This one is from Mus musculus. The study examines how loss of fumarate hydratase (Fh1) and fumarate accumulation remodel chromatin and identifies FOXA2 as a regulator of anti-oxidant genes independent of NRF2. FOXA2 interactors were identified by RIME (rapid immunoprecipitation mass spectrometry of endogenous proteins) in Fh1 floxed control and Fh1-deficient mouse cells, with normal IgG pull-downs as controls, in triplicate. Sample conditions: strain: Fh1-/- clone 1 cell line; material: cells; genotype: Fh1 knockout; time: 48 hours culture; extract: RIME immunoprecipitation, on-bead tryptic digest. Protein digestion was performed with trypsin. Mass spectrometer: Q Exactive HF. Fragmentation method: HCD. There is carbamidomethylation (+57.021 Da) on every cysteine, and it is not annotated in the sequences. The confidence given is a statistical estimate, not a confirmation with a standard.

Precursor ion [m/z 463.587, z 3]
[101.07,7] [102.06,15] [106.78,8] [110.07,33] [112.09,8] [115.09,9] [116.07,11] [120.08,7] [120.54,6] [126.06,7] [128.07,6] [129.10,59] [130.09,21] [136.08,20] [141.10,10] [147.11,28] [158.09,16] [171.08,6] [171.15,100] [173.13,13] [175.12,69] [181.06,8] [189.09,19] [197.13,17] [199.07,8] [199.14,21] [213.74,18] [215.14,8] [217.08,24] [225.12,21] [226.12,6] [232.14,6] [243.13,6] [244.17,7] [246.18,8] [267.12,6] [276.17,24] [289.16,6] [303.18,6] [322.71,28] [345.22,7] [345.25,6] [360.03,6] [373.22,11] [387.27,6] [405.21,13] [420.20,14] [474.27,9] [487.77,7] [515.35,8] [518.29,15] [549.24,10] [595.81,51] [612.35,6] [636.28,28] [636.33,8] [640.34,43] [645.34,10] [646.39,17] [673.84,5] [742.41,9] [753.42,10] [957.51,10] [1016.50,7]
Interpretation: VVSETNDTRVLR
Confidence: 99%
Formula: C57H101N19O21
Calculated mass: 1387.7419 Da
Share of listed intensity explained: 34%
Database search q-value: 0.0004
Species: Mus musculus
Observed mass: 1387.739 Da
Order not shown by the fragments: S3-E4, T5-D7, T8-R9, V10-L11
Fragment annotation:
mz,ion
102.06,Imm-E
112.09,Imm-R-NH3
158.09,y1-NH3
171.15,a2
175.12,y1
199.14,b2
322.71,y5++
387.27,y3
487.77,y8++
595.81,y10++
645.34,y11++
742.41,y6-NH3
957.51,y8-NH3